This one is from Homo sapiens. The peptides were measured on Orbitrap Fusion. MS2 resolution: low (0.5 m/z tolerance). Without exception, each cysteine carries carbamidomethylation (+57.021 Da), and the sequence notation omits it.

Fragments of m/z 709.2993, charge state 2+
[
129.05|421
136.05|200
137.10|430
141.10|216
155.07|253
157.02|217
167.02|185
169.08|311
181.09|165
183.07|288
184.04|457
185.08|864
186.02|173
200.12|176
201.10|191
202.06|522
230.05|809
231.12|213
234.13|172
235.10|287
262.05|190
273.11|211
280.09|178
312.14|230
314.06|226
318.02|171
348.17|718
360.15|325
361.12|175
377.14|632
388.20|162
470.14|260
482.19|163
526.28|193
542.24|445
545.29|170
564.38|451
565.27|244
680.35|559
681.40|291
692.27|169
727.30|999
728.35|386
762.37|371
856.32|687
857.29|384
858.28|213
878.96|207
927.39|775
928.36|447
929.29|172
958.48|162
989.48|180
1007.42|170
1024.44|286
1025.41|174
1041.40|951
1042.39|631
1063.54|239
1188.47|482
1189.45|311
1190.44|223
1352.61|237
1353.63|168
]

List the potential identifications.
NDFNAEYSEYR(+10) - firm, 99%

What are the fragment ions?
immonium Y 136.05, y1-18 167.02, y1 185.08, a2 202.06, b2 230.05, y2 348.17, b3-17 360.15, b3 377.14, y4 564.38, y5 727.30, y5 M+1 728.35, y6 856.32, y6 M+1 857.29, y7 927.39, y7 M+1 928.36, y8-17 1024.44, y8-17 M+1 1025.41, y8 1041.40, y8 M+1 1042.39, y9 1188.47, y9 M+1 1189.45

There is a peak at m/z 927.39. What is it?
m/z: 927.39 | Ion: y7 | Description: the last 7 residues (AEYSEYR), charge 1+

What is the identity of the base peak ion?
The peak at m/z 727.30 is assigned to y5, which represents the last 5 residues (YSEYR), charge 1+.

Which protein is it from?
RNA polymerase II elongation factor ELL (ELL, P55199), residues 527 to 537.

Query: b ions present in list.
b2 and b3.